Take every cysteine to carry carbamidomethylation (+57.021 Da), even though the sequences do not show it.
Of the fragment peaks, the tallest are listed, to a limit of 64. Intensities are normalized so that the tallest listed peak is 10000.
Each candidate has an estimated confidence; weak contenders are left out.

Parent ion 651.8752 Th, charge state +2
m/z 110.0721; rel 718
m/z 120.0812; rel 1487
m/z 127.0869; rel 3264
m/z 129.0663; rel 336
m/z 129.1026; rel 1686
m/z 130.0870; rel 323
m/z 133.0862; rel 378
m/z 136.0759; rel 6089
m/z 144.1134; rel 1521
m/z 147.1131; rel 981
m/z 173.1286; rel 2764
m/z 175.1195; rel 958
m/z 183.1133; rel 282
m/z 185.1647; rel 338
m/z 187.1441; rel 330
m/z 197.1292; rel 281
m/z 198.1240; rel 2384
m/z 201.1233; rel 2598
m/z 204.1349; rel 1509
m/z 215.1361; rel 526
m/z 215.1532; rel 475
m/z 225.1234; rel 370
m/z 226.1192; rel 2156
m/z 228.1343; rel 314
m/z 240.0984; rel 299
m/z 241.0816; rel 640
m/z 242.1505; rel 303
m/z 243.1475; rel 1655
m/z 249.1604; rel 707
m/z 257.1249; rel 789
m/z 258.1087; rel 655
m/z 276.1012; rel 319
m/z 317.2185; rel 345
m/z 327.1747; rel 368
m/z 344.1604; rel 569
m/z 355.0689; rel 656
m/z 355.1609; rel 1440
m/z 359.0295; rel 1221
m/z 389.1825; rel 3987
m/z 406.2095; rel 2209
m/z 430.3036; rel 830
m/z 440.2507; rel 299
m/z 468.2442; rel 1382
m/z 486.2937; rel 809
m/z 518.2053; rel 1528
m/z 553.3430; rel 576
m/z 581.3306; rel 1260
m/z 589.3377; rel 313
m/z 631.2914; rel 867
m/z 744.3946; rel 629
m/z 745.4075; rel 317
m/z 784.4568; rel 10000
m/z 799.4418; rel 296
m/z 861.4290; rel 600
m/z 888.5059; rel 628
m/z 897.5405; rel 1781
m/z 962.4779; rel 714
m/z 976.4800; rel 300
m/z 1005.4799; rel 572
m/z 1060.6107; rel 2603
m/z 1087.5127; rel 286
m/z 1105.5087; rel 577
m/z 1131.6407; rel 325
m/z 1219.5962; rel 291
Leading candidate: [Carbamyl]-KAYLPQELLGK
Confidence: possible
Runners-up: K[Carbamyl]AYLPQELLGK (possible)
Protein: Small ribosomal subunit protein mS29 (DAP3, P51398); Protein positions: 321-331
Peak assignments, taking the likeliest candidate:
y_1-H2O	129.10
y_1-NH3	130.09
Y immonium	136.08
a_1	144.11
y_1	147.11
y_2	204.13
a_2	215.15
b_2-NH3	226.12
QE-H2O internal	240.10
b_2	243.15
QE internal	258.11
y_3	317.22
PQE internal	355.16
b_3-NH3	389.18
b_3	406.21
y_4	430.30
LPQE internal	468.24
PQELL internal	581.33
y_7	784.46
y_8	897.54
y_9	1060.61
y_10	1131.64

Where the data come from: Sample: Homo sapiens. Proteolysis was carried out with trypsin. Tandem mass spectra were obtained by HCD.